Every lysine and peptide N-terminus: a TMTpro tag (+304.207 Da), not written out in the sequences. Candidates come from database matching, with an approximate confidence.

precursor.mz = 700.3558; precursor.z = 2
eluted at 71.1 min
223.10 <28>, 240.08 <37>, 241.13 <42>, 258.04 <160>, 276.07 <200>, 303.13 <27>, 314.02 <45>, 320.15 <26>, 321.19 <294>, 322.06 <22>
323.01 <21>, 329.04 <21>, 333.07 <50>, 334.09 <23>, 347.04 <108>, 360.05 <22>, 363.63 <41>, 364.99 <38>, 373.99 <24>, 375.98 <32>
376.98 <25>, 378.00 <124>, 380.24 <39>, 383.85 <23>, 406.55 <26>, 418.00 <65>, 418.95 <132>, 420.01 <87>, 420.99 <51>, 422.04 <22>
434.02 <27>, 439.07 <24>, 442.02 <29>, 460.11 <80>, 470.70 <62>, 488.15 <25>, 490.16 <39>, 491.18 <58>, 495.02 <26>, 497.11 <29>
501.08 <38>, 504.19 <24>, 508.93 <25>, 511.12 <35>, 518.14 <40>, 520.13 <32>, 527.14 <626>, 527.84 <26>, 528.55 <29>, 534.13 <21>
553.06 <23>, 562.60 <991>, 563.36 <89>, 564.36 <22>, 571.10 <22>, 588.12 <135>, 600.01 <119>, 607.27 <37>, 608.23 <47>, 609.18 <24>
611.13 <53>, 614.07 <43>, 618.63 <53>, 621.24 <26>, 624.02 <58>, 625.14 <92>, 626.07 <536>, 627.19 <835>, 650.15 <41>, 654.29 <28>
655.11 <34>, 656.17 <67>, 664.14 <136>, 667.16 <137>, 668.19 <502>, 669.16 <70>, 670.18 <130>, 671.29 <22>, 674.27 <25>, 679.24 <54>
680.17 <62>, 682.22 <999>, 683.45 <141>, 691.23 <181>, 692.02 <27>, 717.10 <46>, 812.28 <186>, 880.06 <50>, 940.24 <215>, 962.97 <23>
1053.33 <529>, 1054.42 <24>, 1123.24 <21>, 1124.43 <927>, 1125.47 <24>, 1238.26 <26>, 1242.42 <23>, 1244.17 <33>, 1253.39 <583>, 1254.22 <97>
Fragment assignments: 276.07 [y2], 347.04 [y3], 460.11 [y4], 588.12 [y5], 717.10 [y6], 520.13 [b2], 812.28 [b4], 940.24 [b5], 1053.33 [b6], 1124.43 [b7], 1253.39 [b8], 258.04 [y2-18], 329.04 [y3-18], 442.02 [y4-18], 571.10 [y5-17], 691.23 [precursor-18^2], 1054.42 [b6 isotope], 1125.47 [b7 isotope], 1254.22 [b8 isotope]
Best match: SQYEQLAEQ (99%)
Modified residues: only the fixed ones | Formula: C54[13C]7H95N13[15N]2O22 | Calculated monoisotopic mass: 1398.6952 Da | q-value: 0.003 | Source protein: Keratin, type I cytoskeletal 10 (KRT10, P13645) | Organism: Homo sapiens | Observed mass: 1398.697 Da | Termini: one end was not made by the enzyme | Residues whose order the peaks leave open: S1-Q2

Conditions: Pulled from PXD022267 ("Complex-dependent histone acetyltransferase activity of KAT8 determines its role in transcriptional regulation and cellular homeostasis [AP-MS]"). Sample from Homo sapiens. The digesting enzyme was trypsin. Tandem mass spectra were obtained on Orbitrap Fusion Lumos by means of CID fragmentation. Fragment masses are of low resolution, good to about 0.5 m/z.